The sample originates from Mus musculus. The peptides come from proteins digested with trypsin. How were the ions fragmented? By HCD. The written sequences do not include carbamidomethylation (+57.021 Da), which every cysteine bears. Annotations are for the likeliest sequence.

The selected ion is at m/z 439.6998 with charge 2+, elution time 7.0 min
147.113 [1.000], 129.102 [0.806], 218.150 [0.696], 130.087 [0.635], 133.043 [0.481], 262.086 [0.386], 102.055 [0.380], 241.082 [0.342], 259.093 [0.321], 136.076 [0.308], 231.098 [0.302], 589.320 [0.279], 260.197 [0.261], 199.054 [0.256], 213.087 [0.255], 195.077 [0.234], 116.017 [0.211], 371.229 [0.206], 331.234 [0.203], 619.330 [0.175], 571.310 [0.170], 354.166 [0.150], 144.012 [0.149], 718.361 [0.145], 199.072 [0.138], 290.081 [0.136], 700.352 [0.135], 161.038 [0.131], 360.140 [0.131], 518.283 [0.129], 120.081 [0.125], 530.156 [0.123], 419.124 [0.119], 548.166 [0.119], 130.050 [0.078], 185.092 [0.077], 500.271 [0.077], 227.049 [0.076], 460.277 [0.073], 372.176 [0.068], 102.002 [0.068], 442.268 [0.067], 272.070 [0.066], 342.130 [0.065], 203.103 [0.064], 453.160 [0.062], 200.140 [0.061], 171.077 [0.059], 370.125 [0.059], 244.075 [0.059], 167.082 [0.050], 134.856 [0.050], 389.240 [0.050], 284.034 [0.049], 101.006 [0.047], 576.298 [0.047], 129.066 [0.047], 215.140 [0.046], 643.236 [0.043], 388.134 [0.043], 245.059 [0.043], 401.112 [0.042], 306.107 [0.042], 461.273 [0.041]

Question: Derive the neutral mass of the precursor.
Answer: 877.385 Da, calculated as (m/z − 1.00728) × 2.

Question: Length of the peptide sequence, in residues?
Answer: It contains 7 residues.

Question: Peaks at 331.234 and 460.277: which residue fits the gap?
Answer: A gap of 129.043 fits glutamate (E), residue mass 129.043.

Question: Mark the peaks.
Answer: 147.113 y1, 218.150 y2, 331.234 y3, 460.277 y4, 589.320 y5, 718.361 y6, 290.081 b2, 419.124 b3, 548.166 b4, 129.102 y1-18, 130.087 y1-17, 200.140 y2-18, 442.268 y4-18, 571.310 y5-18, 700.352 y6-18, 272.070 b2-18, 401.112 b3-18, 530.156 b4-18, 643.236 b5-18, 133.043 a1, 262.086 a2, 354.166 internal EEL-18, 370.125 internal EEE-18, 372.176 internal EEL, 388.134 internal EEE, 102.055 immonium E

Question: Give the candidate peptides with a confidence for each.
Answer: CEEELAK
P(correct): 99%
Further peaks fit a co-eluting peptide: EETEELK [z=2] - 259.093 b2, 260.197 y2, 360.140 b3, 389.240 y3, 518.283 y4, 619.330 y5